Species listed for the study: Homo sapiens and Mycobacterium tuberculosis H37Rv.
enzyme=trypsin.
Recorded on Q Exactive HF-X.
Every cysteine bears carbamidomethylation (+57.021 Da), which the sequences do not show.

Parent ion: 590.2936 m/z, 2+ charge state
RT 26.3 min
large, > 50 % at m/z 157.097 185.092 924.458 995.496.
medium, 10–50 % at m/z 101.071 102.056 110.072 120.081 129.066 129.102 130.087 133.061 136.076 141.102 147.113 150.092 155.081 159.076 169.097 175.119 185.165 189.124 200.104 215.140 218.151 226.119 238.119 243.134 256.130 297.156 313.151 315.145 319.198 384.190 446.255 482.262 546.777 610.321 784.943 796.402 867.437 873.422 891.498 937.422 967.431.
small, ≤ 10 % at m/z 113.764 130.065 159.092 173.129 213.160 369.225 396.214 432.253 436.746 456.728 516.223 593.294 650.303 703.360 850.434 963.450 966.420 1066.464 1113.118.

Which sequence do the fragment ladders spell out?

For the precursor at m/z 590.2936 in charge state 2+, the neutral mass is 1178.573 Da.

The y series is read from the C-terminus and starts from water plus a proton (19.018):
y1 147.113: +128.095 = K
y2 218.151: +71.038 = A
y3 319.198: +101.047 = T
y4 482.262: +163.064 = Y
y5 610.321: +128.059 = Q
y6 796.402: +186.081 = W
y7 867.437: +71.035 = A
y8 924.458: +57.021 = G
y9 995.496: +71.038 = A
Delta (MH+ - last y): 184.08 = a gap consistent with P + S

b ladder, starting at 1.007 for a proton, read from the N-terminus:
b2 185.092: +184.085 = a gap consistent with P + S
b3 256.130: +71.038 = A
b4 313.151: +57.021 = G
b5 384.190: +71.039 = A

Together the steps give (184.085 Da)AGAWQYTAK, with each open stretch written as its mass.

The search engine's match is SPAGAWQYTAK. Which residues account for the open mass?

- SP: calculated 184.085, observed 184.085
Its calculated mass is 1178.572 Da, and the precursor gives 1178.573.

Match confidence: 99%
Fragment assignments: 101.071 is immonium Q, 129.066 is internal-AG, 129.102 is y1-H2O, 130.087 is y1-NH3, 136.076 is immonium Y, 141.102 is internal-PA-CO, 147.113 is y1, 157.097 is a2, 159.092 is immonium W, 169.097 is internal-PA, 185.092 is b2, 200.104 is internal-AGA, 218.151 is y2, 226.119 is internal-PAG, 238.119 is b3-H2O, 256.130 is b3, 297.156 is internal-PAGA, 313.151 is b4, 315.145 is internal-WQ, 319.198 is y3, 384.190 is b5, 482.262 is y4, 546.777 is y10(2+), 593.294 is y5-NH3, 610.321 is y5, 796.402 is y6, 867.437 is y7, 924.458 is y8, 995.496 is y9